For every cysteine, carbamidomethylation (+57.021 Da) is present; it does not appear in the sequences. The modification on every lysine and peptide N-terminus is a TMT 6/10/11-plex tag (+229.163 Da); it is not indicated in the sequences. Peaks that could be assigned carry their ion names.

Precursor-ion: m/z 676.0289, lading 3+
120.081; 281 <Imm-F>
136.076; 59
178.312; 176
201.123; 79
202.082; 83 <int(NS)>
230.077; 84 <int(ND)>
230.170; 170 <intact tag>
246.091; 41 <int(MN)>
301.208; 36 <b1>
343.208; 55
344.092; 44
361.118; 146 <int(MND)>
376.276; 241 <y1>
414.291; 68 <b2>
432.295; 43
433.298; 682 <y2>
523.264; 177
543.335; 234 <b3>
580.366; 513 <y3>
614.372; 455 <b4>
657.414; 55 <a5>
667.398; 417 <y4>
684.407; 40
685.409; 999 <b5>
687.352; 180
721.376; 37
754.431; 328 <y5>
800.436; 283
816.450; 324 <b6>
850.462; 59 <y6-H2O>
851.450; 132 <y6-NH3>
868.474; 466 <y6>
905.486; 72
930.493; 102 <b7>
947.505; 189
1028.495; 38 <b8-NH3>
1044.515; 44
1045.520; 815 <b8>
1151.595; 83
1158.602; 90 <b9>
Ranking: {"ALEAAMNDINSSFGK": 0.99}
Modifications: only the fixed ones | Calculated monoisotopic mass: 2025.0607 Da | Precursor mass error: +2.1 ppm | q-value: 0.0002 | Precursor neutral mass: 2025.065 Da | Order not shown by the fragments: none

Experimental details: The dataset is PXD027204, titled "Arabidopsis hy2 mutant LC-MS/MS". Derived from Arabidopsis thaliana. Sample conditions: strain: Col-4; material: seedlings; genotype: wild type; medium: half-strength Murashige and Skoog, 1% sucrose, agar; fraction: 5. Cleavage enzyme: trypsin. Measured on Orbitrap Fusion Lumos (HCD).